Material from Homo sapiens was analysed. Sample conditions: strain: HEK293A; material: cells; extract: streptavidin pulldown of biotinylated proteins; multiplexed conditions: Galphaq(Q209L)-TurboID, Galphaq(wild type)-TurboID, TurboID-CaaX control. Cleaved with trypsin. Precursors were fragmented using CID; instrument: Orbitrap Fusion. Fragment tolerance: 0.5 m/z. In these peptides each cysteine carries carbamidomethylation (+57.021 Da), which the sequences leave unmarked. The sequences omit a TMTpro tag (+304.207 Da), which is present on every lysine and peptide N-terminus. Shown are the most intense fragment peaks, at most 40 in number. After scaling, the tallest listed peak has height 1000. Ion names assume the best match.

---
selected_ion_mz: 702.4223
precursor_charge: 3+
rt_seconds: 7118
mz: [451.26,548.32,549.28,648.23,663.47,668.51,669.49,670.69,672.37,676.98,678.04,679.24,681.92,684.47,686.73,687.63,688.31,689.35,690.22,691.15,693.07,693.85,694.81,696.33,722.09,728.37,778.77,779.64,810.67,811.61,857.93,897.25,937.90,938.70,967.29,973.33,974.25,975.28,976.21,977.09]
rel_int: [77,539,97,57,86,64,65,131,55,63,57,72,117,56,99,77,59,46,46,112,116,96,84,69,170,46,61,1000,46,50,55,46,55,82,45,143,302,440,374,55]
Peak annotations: 451.26 y1; 548.32 y2; 663.47 y3; 722.09 b7 2+; 779.64 b8 2+; 549.28 y2 iso1
Candidates:
1. SIMFNLKDPK (45%)
2. SLMFNLKDPK (45%)